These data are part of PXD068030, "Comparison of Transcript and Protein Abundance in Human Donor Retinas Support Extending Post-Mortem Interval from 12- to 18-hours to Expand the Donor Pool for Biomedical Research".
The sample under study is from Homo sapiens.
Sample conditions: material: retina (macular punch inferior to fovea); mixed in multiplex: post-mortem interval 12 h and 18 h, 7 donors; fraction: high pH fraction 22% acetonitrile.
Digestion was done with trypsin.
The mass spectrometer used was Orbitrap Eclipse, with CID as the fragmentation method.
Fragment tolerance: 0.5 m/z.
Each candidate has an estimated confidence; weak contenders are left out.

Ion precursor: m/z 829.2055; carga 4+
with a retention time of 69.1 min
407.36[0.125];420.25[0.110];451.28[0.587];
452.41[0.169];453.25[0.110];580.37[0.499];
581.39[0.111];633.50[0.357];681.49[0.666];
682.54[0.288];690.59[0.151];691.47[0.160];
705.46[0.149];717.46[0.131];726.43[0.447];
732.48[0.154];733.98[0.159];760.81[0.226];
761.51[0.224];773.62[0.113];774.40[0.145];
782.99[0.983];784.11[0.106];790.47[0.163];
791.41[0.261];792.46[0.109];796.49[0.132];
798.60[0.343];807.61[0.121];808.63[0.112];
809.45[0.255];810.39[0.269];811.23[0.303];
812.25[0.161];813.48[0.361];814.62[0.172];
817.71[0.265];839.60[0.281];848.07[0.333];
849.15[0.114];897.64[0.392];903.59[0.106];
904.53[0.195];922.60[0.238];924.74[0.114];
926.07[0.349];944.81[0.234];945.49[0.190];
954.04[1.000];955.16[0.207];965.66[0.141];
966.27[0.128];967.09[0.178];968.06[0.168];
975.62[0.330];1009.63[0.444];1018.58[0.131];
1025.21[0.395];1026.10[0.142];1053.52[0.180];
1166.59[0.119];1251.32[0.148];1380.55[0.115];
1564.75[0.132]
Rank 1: [+304.2071]-DPEIQEALHEEVVGVVPAGQVPQHK[+304.2071] (very strong)
Modified residues: a TMTpro tag on the N-terminus and a TMTpro tag on K25
Elemental formula: C135[13C]14H239N35[15N]4O45
Monoisotopic mass: 3312.7963 Da
Protein match: Sterol 26-hydroxylase, mitochondrial (CYP27A1, Q02318)
Residues: 354-378
Species: Homo sapiens
Order not fixed by the main ion series: P2-E10, P17-V21, P22-H24
Fragment ions:
y(4) 2+ 407.36
b(1) 420.25
y(1) 451.28
y(1) isotope 452.41
y(9) 2+ 633.50
y(11) 2+ 732.48
b(10) 2+ 733.98
y(12) 2+ or y(19)-H2O 3+ 760.81
y(4)-NH3 796.49
b(11) 2+ 798.60
y(13) 2+ 810.39
y(4) 813.48
y(4) isotope 814.62
b(12) 2+ 848.07
b(13) 2+ 897.64
y(15) 2+ 924.74
b(14) 2+ 926.07
y(24) 3+ 965.66
b(15) 2+ 975.62
b(16) 2+ 1025.21
b(21) 2+ 1251.32